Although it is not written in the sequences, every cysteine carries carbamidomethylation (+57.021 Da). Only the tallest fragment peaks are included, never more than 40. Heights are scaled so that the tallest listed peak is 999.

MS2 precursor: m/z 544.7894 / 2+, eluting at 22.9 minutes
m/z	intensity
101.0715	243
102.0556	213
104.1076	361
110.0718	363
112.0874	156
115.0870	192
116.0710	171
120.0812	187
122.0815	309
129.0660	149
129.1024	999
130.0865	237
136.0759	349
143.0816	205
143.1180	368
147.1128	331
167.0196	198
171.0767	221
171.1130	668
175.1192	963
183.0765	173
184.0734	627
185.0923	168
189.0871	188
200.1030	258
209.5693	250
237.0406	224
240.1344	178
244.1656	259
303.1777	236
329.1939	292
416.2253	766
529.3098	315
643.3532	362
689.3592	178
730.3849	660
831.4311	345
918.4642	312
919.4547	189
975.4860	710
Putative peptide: LGSTSNISGPR, 99%
Modifications: none
Chemical formula: C44H77N15O17
Theoretical neutral mass: 1087.5622 Da
Error: +1.9 ppm
Explained intensity: 48%
Bonds covered: 9 of 10
Fragment assignments: 175.12 y_1 | 329.19 y_3 | 416.23 y_4 | 529.31 y_5 | 643.35 y_6 | 730.38 y_7 | 831.43 y_8 | 918.46 y_9 | 975.49 y_10 | 171.11 b_2 | 240.13 b_3-H2O | 143.12 a_2 | 171.08 internal-ST-H2O | 189.09 internal-ST | 112.09 R-NH3 immonium

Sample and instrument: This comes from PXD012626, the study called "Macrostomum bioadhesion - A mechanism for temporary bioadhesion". The sample analysed here came from Macrostomum lignano. Sample conditions: strain: DV1. Proteolysis was carried out with trypsin. Acquisition: HCD on Q Exactive.